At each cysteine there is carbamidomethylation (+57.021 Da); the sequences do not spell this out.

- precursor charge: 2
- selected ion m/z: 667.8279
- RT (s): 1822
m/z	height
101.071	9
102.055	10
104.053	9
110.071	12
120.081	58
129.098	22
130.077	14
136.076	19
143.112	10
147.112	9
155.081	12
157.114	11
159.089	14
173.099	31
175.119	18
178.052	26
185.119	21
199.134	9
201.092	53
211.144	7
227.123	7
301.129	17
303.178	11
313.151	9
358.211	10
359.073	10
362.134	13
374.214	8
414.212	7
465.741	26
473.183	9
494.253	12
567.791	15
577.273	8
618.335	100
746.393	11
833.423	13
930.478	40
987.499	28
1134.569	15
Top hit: AEFGPSQPFAGAR
Match probability: 0.99
Competing matches: none found
Modified residues: none
Precursor mass error: -0.2 ppm
Backbone bonds with an ion: 9 of 12
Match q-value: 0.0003
Measured neutral mass: 1333.641 Da
Peak labels:
175.119,y1
303.178,y3
374.214,y4
618.335,y6
746.393,y7
833.423,y8
930.478,y9
465.741,y9²⁺
987.499,y10
494.253,y10²⁺
1134.569,y11
567.791,y11²⁺
155.081,GP internal
313.151,PSQ internal
101.071,imm Q
102.055,imm E
120.081,imm F

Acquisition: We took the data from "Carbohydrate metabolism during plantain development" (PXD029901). The analysed material came from Musa AAB Group. Recorded for this sample: material: fruit pulp; extract: phenol extraction, ammonium acetate precipitation, tryptic digest. The digestion used trypsin. MS used: Q Exactive.